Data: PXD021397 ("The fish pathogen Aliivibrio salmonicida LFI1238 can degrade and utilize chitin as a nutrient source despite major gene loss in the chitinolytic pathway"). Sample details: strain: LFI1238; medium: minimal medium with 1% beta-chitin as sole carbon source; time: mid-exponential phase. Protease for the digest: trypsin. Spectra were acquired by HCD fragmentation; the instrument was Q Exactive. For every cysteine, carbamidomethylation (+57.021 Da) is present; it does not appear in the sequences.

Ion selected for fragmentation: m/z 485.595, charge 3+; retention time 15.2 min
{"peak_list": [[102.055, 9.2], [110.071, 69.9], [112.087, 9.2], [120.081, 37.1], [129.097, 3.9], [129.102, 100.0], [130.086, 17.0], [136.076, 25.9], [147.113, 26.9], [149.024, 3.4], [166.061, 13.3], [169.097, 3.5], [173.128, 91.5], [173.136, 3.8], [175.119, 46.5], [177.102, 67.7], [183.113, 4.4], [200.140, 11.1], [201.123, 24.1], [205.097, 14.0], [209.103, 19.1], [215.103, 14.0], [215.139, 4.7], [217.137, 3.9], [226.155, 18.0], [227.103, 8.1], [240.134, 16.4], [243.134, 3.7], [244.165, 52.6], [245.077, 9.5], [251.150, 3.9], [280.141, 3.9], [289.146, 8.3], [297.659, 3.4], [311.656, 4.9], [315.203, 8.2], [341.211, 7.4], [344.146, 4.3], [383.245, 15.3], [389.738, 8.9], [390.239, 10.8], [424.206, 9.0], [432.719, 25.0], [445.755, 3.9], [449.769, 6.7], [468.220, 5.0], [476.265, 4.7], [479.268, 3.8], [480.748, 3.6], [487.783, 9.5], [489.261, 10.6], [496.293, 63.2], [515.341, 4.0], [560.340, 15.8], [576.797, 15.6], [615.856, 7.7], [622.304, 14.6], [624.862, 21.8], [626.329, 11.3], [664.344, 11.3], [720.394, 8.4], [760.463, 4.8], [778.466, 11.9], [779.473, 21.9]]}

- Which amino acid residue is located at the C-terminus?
  It is lysine (K).

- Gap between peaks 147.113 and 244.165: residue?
  A difference of 97.052 is observed; it matches proline (P), residue mass 97.053.

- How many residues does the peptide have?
  Peptide length = 13 residues.

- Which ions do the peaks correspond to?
  129.102 → y1-H2O
110.071 → immonium H
177.102 → b4-H2O++
244.165 → y2
120.081 → b3-H2O++
147.113 → y1
136.076 → immonium Y
432.719 → b8++
226.155 → y2-H2O
130.086 → y1-NH3
240.134 → b3-NH3
622.304 → b6
626.329 → y11-H2O++
489.261 → b9++
102.055 → immonium E
424.206 → b8-NH3++
720.394 → y6
315.203 → y3
468.220 → b5-NH3
311.656 → b6++
480.748 → b9-NH3++
169.097 → b2-NH3

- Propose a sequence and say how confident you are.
  KGANNHLEIYAPK
Est. probability: 99%

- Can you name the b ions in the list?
  b6, b8 and b9.

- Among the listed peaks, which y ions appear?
  y1, y2, y3 and y6.